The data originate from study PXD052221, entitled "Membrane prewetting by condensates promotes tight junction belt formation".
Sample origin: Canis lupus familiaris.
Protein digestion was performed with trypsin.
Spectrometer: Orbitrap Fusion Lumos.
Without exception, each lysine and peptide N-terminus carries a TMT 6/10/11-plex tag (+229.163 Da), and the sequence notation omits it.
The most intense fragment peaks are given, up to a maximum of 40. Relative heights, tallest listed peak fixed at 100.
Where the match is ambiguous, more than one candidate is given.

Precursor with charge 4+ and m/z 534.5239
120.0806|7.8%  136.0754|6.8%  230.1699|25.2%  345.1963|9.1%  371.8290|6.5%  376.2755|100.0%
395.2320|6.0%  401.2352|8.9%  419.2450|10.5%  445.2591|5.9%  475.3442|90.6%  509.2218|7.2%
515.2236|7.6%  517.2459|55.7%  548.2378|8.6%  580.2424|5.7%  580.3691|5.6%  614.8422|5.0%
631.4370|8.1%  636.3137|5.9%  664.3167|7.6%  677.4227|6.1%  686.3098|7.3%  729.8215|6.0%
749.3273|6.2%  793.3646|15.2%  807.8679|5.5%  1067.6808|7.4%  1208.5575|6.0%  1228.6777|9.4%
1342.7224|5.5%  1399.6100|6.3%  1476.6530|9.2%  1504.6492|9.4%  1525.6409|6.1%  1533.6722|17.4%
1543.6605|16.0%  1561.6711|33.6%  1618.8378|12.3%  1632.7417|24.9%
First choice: no reliable match